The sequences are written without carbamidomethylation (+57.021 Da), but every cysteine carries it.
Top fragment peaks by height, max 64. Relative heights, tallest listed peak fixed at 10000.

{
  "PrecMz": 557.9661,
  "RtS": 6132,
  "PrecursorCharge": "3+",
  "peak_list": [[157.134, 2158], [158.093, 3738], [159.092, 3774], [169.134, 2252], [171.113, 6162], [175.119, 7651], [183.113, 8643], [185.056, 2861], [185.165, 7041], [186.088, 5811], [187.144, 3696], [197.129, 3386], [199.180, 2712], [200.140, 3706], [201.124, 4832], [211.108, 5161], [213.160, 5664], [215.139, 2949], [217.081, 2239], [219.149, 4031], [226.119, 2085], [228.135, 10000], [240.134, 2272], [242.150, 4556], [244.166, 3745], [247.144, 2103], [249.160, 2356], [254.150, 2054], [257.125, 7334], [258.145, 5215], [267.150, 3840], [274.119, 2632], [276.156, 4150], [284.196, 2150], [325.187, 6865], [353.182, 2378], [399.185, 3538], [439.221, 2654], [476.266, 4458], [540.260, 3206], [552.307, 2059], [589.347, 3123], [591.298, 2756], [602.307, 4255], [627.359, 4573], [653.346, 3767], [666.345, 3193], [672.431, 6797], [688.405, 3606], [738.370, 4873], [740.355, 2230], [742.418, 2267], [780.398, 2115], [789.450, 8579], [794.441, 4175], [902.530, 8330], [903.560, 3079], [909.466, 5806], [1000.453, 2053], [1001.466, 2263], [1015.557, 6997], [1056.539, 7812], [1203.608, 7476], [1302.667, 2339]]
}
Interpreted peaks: 276.156 -> y2 +EK, 439.221 -> y3 +Y, 552.307 -> y4 +L, 666.345 -> y5 +N, 794.441 -> y6 +K, 909.466 -> y7 +D, 1056.539 -> y8 +F, 1203.608 -> y9 +F, 602.307 -> y9++, 1302.667 -> y10 +V, 228.135 -> b2 +LN, 258.145 -> y2-H2O, 211.108 -> b2-NH3, 353.182 -> b4-NH3, 200.140 -> a2, 242.150 -> int. AAV, 257.125 -> int. NAA
Match: LNAAVFFDKNLYEK
Reliability: high
Competing matches: none in contention
Monoisotopic mass: 1670.8668 Da
Share of listed intensity explained: 30%
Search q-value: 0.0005
Neutral mass: 1670.876 Da

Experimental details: Cleavage enzyme: trypsin. MS used: Q Exactive.